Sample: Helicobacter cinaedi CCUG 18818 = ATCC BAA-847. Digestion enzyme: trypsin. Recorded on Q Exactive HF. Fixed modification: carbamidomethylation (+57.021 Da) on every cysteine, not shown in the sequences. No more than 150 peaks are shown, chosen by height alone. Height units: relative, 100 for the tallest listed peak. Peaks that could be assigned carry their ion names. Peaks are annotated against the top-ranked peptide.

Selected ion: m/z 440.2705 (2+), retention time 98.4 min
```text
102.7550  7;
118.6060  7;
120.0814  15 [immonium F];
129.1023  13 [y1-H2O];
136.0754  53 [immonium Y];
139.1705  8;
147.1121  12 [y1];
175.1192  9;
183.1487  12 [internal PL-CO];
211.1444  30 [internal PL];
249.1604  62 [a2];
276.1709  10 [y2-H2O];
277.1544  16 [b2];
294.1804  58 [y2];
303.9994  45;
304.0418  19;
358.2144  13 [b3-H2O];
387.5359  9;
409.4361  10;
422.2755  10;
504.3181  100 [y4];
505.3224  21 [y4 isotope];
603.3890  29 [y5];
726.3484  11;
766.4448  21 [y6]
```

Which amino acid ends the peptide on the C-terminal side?
Lysine (K)

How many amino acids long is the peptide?
7 amino acid residues.

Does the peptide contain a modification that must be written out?
Negative.

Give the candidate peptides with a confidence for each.
IYVPLFK
Certainty: very strong

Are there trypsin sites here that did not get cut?
No site was missed.